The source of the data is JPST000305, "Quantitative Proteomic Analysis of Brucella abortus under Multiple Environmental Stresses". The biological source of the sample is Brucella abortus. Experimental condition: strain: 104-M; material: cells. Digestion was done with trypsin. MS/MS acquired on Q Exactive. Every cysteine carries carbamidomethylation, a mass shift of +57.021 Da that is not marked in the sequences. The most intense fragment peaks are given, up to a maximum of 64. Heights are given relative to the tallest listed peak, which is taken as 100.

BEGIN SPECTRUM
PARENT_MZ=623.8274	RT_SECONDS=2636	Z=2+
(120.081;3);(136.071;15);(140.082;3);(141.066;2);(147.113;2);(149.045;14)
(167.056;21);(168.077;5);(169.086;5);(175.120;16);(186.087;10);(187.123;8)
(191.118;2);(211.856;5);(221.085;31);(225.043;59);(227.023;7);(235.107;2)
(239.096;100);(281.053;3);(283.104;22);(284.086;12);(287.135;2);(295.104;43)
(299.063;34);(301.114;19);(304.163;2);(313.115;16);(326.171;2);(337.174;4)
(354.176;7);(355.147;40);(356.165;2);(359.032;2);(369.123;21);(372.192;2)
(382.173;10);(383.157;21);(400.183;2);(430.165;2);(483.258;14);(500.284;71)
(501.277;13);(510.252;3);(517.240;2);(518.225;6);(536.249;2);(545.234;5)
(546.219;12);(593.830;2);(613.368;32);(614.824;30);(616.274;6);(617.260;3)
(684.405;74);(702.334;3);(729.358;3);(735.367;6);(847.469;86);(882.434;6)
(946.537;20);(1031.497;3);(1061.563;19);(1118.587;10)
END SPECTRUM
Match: QGDVYALPVER (secure, 99%)
Formula: C55H87N15O18 | Theoretical neutral mass: 1245.6354 Da | Cleavages seen: 9 of 10 | Protein match: Transcriptional regulator, ArsR family (BruAb1_1446, Q57C58) | Organism: Brucella abortus
Interpreted peaks: 847.469: y7+, 684.405: y6+, 500.284: y4+, 613.368: y5+, 614.824: prec-H2O++, 283.104: b3-H2O+, 383.157: b4-NH3+, 946.537: y8+, 301.114: b3+, 1061.563: y9+, 175.120: y1+, 483.258: y4-NH3+, 284.086: b3-NH3+, 546.219: b5-NH3+, 382.173: b4-H2O+, 1118.587: y10+, 186.087: b2+, 616.274: b6-H2O+, 545.234: b5-H2O+, 168.077: b2-H2O+, 617.260: b6-NH3+, 729.358: b7-H2O+, 400.183: b4+, 326.171: internal PVE, 235.107: internal YA, 287.135: y2-NH3+, 304.163: y2+